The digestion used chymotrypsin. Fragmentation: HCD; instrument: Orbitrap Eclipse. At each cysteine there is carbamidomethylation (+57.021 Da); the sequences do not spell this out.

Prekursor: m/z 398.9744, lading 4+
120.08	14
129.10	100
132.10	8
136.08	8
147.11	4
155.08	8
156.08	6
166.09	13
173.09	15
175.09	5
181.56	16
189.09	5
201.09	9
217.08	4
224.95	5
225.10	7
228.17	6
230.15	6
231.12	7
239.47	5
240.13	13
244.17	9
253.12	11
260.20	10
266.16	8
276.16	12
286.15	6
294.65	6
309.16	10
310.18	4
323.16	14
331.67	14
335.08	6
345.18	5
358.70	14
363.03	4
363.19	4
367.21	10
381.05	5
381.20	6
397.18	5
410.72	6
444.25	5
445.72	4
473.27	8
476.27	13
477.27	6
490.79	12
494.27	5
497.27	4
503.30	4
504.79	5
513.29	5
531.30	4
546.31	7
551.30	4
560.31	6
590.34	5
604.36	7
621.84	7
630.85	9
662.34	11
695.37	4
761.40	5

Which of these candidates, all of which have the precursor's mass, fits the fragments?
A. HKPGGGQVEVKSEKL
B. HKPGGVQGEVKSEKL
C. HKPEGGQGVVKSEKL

A. Looking at matched b and y ions, we get 10 for A, 8 for B and 6 for C.

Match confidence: firm
Peaks accounted for: y1 at 132.10, y2 at 260.20, b2 at 266.16, b7-NH3^2 at 323.16, b7^2 at 331.67, b8^2 at 381.20, b9^2 at 445.72, y4 at 476.27, y5 at 604.36, b7 at 662.34, b8 at 761.40